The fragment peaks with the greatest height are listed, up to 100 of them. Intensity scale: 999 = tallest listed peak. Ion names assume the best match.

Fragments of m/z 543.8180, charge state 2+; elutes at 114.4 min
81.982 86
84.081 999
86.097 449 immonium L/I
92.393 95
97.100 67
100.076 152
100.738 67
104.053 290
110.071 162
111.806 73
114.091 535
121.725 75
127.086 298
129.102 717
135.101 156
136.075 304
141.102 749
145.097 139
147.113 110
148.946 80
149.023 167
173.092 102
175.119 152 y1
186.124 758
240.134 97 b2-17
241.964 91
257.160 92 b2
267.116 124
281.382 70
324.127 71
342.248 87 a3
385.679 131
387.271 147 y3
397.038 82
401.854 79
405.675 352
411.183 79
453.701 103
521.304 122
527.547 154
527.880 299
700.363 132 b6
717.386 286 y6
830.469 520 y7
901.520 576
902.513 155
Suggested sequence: K(cam)AIQSDIVR (fair) / (cam)-KAIQSDIVR (speculative)
Protein: Flagellin A (flaA, P0A0S1); Taxon: Helicobacter pylori

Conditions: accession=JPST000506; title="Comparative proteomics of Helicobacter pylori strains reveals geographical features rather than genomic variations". Conditions of this sample: organism: Helicobacter pylori. Proteolysis: trypsin.